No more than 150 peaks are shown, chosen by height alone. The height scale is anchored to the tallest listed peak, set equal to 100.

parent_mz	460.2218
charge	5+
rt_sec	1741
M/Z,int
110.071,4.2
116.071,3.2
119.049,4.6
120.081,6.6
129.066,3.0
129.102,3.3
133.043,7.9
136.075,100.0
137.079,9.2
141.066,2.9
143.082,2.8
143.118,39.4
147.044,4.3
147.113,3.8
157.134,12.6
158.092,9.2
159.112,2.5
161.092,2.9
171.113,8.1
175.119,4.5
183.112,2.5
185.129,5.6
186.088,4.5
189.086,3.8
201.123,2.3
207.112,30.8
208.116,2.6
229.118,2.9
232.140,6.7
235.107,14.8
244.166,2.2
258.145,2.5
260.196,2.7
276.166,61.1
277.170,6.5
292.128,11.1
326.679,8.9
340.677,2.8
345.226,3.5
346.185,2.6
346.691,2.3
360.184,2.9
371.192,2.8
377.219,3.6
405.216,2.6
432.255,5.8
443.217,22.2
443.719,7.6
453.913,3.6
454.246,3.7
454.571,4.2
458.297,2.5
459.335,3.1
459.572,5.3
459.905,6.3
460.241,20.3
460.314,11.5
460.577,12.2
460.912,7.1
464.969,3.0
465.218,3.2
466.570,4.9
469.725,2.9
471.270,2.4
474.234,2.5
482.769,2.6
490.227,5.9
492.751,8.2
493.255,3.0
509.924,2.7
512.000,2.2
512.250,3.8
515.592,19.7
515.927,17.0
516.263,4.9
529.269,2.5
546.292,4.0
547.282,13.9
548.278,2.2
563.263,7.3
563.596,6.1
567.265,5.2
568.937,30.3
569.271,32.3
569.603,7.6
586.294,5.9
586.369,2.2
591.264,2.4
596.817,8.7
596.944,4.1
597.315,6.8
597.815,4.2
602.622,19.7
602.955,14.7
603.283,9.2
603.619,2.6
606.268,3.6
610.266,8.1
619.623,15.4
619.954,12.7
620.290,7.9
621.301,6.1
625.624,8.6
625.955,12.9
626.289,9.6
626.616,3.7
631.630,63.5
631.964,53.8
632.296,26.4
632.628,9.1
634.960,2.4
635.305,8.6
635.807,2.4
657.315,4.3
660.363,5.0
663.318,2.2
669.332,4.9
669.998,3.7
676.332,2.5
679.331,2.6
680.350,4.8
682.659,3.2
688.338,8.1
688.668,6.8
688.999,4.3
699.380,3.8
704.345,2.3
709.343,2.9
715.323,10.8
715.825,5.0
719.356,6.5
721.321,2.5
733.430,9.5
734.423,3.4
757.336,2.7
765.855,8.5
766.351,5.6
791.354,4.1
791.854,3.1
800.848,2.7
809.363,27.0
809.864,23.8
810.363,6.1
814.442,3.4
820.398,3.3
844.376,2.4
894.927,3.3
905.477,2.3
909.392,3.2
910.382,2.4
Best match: YAGLSTC[+57.0215]FRQEVGSHGRDTR
Confidence: high, 99%
Modifications: carbamidomethylation on C7
Molecular formula: C95H149N33O32S
Mass error: -1.8 ppm
Explained intensity: 56%
Bonds covered: 13 of 19
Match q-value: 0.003
Order taken from the database: Y1-A2, Q10-E11, G13-S14, H15-D18
Peaks accounted for:
110.071	imm. H
120.081	imm. F
129.066	int(AG)
133.043	imm. C(cam)
136.075	imm. Y
137.079	imm. Y isotope
143.118	int(GL-CO)
158.092	y1-NH3+
161.092	int(ST-CO)
171.113	int(GL)
175.119	y1+
183.112	int(LS-H2O)
189.086	int(ST)
201.123	int(LS)
207.112	a2+
208.116	a2+ isotope
229.118	int(EV)
235.107	b2+
258.145	int(GLS)
276.166	y2+
277.170	y2+ isotope
292.128	b3+
371.192	y6++
377.219	a4+
405.216	b4+
443.217	y8++
443.719	y8++ isotope
466.570	y12+++
474.234	b5-H2O+
492.751	y9++
493.255	y9++ isotope
515.592	y13+++
515.927	y13+++ isotope
516.263	y13+++ 2nd isotope
568.937	y14+++
569.271	y14+++ isotope
569.603	y14+++ 2nd isotope
602.622	y15+++
602.955	y15+++ isotope
621.301	y11++
631.630	y16+++
631.964	y16+++ isotope
632.296	y16+++ 2nd isotope
632.628	y16+++ 3rd isotope
688.338	y18+++
688.668	y18+++ isotope
688.999	y18+++ 2nd isotope

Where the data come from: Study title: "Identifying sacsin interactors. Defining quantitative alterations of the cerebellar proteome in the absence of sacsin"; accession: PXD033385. Species listed for the study: Homo sapiens and Mus musculus. Conditions of this sample: strain: C57BL/6; material: cerebellum; genotype: wild type; extract: whole tissue lysate (8 M urea); method: Orbitrap Exploris 480. Digestion protease: trypsin. Fragmentation was done with HCD.